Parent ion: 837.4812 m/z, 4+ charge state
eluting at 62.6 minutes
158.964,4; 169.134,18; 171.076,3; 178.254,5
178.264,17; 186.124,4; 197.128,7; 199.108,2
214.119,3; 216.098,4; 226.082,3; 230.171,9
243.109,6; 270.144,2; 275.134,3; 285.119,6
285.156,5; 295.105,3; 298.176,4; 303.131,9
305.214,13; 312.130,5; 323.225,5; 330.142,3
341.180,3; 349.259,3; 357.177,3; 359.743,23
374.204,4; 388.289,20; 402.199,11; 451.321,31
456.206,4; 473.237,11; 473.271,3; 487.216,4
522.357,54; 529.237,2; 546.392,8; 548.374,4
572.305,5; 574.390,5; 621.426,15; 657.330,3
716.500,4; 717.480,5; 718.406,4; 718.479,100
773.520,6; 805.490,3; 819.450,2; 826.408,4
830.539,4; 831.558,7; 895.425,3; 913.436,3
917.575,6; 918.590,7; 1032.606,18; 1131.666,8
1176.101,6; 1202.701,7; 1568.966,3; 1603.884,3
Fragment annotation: [(451.321, "y_1 +K[+304.2071]"), (522.357, "y_2 +A"), (621.426, "y_3 +V"), (718.479, "y_4 +P"), (359.743, "y_4++"), (831.558, "y_5 +L"), (918.590, "y_6 +S"), (303.131, "b_3 +STN"), (402.199, "b_4 +V"), (473.237, "b_5 +A"), (572.305, "b_6 +V"), (171.076, "b_2-H2O"), (285.119, "b_3-H2O"), (456.206, "b_5-NH3"), (275.134, "a_3"), (374.204, "a_4"), (169.134, "PV-CO internal"), (186.124, "NV-CO internal"), (197.128, "PV internal"), (199.108, "PT internal"), (214.119, "NV internal"), (216.098, "TN internal"), (243.109, "QN internal"), (285.156, "NVA internal"), (298.176, "PTV internal"), (312.130, "SQN-H2O internal"), (330.142, "SQN internal"), (546.392, "LK[+304.2071] internal"), (716.500, "GLLK[+304.2071] internal"), (305.214, "intact tag")]
Best match: STNVAVDSGGGLLK[+304.2071]PTVASQNQSLPVAK[+304.2071]
Match confidence: 0.90
Modified residues: a TMTpro tag on K14 and a TMTpro tag on K28
Elemental formula: C133[13C]14H250N36[15N]4O47
Precursor error: +6.1 ppm
Matched intensity: 67%
Cleavages seen: 10 of 27
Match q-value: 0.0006
Organism: Mus musculus
Precursor neutral mass: 3345.896 Da
Stretches of unproven order: S1-N3, D7-Q22

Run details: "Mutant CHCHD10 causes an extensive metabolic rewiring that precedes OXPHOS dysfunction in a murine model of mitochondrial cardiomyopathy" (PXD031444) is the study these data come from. Source species: Mus musculus. The sample: material: heart. The enzyme used for digestion was trypsin. Precursors were fragmented using HCD; instrument: Orbitrap Fusion Lumos.